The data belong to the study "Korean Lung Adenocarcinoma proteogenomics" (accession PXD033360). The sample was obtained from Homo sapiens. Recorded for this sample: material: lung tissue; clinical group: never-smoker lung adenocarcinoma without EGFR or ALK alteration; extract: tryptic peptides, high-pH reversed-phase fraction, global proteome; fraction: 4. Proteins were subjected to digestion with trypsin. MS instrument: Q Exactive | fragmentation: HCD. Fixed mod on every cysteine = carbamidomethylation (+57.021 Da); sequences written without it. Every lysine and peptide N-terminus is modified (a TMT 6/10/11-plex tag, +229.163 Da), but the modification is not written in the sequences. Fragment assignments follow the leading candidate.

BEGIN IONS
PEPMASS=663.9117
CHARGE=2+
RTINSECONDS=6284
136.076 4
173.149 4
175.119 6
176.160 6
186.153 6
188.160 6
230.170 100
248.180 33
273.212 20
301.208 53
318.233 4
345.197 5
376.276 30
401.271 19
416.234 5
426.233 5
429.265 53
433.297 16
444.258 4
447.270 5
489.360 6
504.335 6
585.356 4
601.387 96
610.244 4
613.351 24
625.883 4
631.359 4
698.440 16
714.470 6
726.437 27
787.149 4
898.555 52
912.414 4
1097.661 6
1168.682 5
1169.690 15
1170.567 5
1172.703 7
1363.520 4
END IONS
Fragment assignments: y1 +K (376.276) | y2 +G (433.297) | y3 +A (504.335) | y4 +P (601.387) | y5 +L (714.470) | y7 +PS (898.555) | b1 +A (301.208) | b2 +Q (429.265) | b4 +PS (613.351) | b5 +L (726.437) | a1 (273.212) | a2 (401.271) | a4 (585.356) | a5 (698.440) | int QPSL (426.233) | cleaved tag (230.170)
Peptide: AQPSLPAGK [firm, 99%]
Mods: only the fixed ones
Calculated mass: 1325.8073 Da
Explained intensity: 77%
Bond coverage: 7 of 8
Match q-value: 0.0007
Source protein: PH and SEC7 domain-containing protein 4 (PSD4, Q8NDX1)
Residues: 753-761
Organism: Homo sapiens